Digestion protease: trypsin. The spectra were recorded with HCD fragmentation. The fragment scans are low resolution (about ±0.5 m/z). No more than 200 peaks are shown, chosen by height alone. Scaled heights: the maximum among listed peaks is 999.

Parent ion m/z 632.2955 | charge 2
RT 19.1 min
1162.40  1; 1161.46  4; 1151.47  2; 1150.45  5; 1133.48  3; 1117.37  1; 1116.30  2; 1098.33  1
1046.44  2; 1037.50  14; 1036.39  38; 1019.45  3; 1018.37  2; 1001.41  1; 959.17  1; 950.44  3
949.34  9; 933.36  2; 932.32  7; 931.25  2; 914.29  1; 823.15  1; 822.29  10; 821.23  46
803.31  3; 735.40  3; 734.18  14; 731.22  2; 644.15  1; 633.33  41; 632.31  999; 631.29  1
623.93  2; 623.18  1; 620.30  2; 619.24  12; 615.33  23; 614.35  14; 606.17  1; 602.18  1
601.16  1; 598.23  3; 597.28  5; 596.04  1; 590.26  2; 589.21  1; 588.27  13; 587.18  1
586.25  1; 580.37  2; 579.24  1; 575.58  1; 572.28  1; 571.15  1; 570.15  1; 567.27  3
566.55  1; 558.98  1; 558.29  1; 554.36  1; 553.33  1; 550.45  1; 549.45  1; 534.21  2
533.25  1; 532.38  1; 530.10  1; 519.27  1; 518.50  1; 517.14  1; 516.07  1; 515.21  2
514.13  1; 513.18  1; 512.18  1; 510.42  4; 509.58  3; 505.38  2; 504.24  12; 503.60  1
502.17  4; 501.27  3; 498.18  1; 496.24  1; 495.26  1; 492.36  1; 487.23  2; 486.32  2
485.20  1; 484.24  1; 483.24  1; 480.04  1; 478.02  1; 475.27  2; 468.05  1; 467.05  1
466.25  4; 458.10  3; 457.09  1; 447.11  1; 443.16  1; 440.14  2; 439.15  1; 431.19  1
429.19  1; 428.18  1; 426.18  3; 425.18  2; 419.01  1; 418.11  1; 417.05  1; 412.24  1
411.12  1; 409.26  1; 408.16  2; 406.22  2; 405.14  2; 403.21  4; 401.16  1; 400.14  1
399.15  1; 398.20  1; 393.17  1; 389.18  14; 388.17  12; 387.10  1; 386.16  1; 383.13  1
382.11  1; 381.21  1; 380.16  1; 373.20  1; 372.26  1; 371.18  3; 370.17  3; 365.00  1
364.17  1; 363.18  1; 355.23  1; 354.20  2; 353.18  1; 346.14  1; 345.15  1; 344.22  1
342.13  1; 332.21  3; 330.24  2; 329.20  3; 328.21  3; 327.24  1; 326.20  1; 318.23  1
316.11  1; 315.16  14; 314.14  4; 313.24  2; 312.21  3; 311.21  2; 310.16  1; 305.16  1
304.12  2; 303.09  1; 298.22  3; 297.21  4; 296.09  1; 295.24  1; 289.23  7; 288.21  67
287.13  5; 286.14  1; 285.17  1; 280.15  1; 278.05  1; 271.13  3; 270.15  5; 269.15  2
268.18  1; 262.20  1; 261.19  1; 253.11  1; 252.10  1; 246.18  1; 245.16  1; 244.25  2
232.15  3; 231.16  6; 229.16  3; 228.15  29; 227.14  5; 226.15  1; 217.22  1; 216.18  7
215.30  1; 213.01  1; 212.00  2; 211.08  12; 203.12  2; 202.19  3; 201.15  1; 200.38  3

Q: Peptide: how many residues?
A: 11 residues in total.

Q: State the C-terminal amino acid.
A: Residue: arginine (R).

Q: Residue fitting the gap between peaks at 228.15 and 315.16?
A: Gap 87.01: serine (S), residue mass 87.03.

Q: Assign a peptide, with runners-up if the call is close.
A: LNSQSDDTDIR, probability 0.99

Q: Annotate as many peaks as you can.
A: b2-NH3 at 211.08 | b2 at 228.15 | y2-H2O at 270.15 | a3 at 287.13 | y2 at 288.21 | b3 at 315.16 | y3 at 403.21 | b4-H2O at 425.18 | b4-NH3 at 426.18 | y4 at 504.24 | y4 isotope at 505.38 | y5 at 619.24 | y5 isotope at 620.30 | y6 at 734.18 | y7-H2O at 803.31 | y7 at 821.23 | y7 isotope at 822.29 | y8-NH3 at 932.32 | y8-NH3 isotope at 933.36 | y8 at 949.34 | y8 isotope at 950.44 | y9-H2O at 1018.37 | y9 at 1036.39 | y9 isotope at 1037.50 | y10 at 1150.45 | y10 isotope at 1151.47

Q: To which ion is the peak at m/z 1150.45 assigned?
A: Ion: y10. m/z: 1150.45. Corresponds to the last 10 residues (NSQSDDTDIR), charge 1+.

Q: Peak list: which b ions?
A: b2 and b3.

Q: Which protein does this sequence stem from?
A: ATP synthase epsilon chain (atpC, P37812), residues 104 to 114.